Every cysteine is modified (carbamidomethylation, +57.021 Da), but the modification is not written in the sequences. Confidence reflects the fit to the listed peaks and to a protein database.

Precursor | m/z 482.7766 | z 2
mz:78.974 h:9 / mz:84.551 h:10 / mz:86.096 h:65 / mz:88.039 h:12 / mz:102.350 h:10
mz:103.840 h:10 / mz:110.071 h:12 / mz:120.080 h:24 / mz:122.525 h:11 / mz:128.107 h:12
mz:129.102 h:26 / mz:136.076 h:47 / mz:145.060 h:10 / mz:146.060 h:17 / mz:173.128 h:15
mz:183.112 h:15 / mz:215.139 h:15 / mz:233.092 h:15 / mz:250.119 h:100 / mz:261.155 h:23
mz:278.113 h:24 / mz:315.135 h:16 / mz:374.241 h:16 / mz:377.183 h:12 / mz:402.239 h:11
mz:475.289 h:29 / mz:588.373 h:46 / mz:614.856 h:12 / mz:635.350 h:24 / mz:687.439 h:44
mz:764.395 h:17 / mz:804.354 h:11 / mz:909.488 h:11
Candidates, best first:
* NYVITLNK - near certain, 99%
Formula: C44H73N11O13
Theoretical neutral mass: 963.5389 Da
Precursor error: -0.3 ppm
Cleavages seen: 5 of 7
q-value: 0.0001
Precursor neutral mass: 963.539 Da
Residues whose order the peaks leave open: N1-Y2, N7-K8
Peak assignments:
| m/z | ion |
|---|---|
| 250.119 | a2 |
| 86.096 | immonium L/I |
| 136.076 | immonium Y |
| 588.373 | y5 |
| 687.439 | y6 |
| 475.289 | y4 |
| 129.102 | y1-H2O |
| 278.113 | b2 |
| 261.155 | y2 |
| 374.241 | y3 |
| 215.139 | internal IT |
| 377.183 | b3 |

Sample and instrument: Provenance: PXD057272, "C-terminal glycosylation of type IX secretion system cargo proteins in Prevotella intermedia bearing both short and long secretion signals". Species of origin: Prevotella intermedia ATCC 25611 = DSM 20706. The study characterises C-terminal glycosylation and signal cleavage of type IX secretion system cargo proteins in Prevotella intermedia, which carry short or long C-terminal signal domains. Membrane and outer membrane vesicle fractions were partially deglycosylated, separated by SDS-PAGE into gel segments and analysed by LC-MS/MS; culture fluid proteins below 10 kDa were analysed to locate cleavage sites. Sample conditions: strain: ATCC 25611; medium: brain-heart infusion and tryptic soy broth with hemin, vitamin K and cysteine; time: 24 h growth. The peptides come from proteins digested with trypsin. Instrument | Orbitrap Fusion Lumos.